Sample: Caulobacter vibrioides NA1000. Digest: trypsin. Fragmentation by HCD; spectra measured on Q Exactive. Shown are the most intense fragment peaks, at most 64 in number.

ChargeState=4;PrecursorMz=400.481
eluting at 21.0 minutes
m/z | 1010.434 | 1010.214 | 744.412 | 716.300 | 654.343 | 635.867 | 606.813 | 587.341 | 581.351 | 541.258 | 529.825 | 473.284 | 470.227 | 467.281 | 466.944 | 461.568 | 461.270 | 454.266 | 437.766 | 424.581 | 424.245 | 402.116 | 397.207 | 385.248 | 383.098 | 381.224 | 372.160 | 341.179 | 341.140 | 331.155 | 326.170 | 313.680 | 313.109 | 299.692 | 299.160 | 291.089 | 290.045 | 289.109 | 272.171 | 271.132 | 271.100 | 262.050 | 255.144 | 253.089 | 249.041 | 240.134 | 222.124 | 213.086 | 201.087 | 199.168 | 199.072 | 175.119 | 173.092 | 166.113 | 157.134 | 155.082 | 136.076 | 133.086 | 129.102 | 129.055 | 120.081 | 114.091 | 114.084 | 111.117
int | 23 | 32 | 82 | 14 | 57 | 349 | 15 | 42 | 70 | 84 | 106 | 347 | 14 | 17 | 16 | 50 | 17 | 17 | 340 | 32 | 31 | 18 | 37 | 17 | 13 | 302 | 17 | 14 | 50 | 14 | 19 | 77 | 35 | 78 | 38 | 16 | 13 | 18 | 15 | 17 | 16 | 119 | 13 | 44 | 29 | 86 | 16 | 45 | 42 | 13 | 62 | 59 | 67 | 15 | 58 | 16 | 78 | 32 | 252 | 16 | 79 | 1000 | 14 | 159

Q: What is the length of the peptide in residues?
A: Number of residues: 14.

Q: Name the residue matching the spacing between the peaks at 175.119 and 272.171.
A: It works out to 97.052, which fits proline (P) (residue mass 97.053).

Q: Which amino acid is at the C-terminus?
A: R, arginine.

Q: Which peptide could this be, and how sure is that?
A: AEKPDLAIYGRLPR
Match probability: 0.99

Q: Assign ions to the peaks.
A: 136.076 (immonium Y) | 173.092 (a2) | 175.119 (y1) | 201.087 (b2) | 213.086 (internal PD) | 255.144 (y2-NH3) | 271.132 (b5^2) | 272.171 (y2) | 299.692 (y5^2) | 326.170 (internal PDL) | 341.179 (internal KPD) | 381.224 (y6^2) | 397.207 (internal PDLA) | 424.245 (y11^3) | 424.581 (y11^3 isotope) | 437.766 (y7^2) | 454.266 (internal KPDL) | 466.944 (y12^3) | 467.281 (y12^3 isotope) | 470.227 (internal EKPD) | 473.284 (y8^2) | 529.825 (y9^2) | 541.258 (b5) | 581.351 (y5-NH3) | 587.341 (y10^2) | 635.867 (y11^2) | 654.343 (b6) | 744.412 (y6-NH3)